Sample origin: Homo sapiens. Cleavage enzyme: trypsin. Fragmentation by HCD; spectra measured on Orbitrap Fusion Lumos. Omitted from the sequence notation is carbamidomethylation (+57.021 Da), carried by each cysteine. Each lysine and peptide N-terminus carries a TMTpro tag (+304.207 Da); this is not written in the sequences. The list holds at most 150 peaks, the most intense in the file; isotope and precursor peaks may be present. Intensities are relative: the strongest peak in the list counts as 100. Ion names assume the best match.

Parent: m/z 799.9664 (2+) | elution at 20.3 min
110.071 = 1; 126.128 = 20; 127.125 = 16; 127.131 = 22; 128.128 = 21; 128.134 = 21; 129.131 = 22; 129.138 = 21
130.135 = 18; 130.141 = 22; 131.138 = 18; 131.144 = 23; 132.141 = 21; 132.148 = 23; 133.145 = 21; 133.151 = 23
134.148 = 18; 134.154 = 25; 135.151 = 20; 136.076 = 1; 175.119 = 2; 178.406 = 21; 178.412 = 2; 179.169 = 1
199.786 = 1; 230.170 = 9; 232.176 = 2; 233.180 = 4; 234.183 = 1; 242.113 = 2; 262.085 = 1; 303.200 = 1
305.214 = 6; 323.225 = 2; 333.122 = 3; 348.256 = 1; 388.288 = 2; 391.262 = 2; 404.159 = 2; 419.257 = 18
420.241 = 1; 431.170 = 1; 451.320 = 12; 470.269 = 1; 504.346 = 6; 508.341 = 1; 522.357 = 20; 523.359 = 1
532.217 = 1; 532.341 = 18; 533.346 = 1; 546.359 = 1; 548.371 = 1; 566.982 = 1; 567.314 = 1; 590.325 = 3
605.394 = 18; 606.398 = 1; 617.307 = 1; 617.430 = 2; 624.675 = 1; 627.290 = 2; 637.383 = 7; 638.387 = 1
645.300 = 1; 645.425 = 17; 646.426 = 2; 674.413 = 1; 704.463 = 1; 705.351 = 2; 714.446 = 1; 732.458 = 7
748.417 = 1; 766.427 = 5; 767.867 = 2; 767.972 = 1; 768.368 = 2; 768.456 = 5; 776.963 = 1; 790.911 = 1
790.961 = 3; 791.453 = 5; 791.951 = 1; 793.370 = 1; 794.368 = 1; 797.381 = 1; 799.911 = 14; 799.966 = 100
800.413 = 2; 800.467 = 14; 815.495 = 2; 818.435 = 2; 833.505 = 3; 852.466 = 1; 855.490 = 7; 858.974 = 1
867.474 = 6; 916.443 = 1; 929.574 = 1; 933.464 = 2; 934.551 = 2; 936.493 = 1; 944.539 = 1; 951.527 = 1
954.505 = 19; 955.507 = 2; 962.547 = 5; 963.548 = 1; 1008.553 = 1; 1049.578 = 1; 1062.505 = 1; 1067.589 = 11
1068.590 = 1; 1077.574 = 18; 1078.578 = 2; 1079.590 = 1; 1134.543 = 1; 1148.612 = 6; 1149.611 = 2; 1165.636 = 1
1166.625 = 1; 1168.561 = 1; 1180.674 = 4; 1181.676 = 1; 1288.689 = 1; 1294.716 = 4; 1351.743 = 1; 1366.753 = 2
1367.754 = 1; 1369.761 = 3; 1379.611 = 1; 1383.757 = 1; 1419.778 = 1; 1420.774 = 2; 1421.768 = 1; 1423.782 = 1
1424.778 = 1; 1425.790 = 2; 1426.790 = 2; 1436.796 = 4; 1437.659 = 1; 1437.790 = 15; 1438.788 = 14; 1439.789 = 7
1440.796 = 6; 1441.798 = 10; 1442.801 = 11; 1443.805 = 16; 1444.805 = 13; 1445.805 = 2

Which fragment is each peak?
451.320 [y1], 522.357 [y2], 637.383 [y3], 766.427 [y4], 867.474 [y5], 954.505 [y6], 1067.589 [y7], 1180.674 [y8], 419.257 [b1], 532.341 [b2], 645.425 [b3], 732.458 [b4], 833.505 [b5], 962.547 [b6], 1077.574 [b7], 1148.612 [b8], 748.417 [y4-H2O], 936.493 [y6-H2O], 1049.578 [y7-H2O], 714.446 [b4-H2O], 815.495 [b5-H2O], 944.539 [b6-H2O], 391.262 [a1], 504.346 [a2], 617.430 [a3], 704.463 [a4], 934.551 [a6], 790.961 [p-H2O 2+], 791.453 [p-NH3 2+], 799.966 [p 2+], 305.214 [whole tag], 126.128 [tag reporter], 127.125 [tag reporter], 127.131 [tag reporter], 128.128 [tag reporter], 128.134 [tag reporter], 129.131 [tag reporter], 129.138 [tag reporter], 130.135 [tag reporter], 130.141 [tag reporter], 131.138 [tag reporter], 131.144 [tag reporter], 132.141 [tag reporter], 132.148 [tag reporter], 133.145 [tag reporter], 133.151 [tag reporter], 134.148 [tag reporter], 134.154 [tag reporter], 135.151 [tag reporter], 523.359 [y2 13C], 533.346 [b2 13C], 638.387 [y3 13C], 646.426 [b3 13C], 791.951 [p-NH3 2+ 13C], 800.467 [p 2+ 13C], 955.507 [y6 13C], 963.548 [b6 13C], 1068.590 [y7 13C], 1078.578 [b7 13C], 1079.590 [b7 13C2], 1149.611 [b8 13C], 1181.676 [y8 13C]

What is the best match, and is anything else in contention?
NIISTEDAK
How sure: high, 99%

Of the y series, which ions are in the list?
y1, y2, y3, y4, y5, y6, y7 and y8.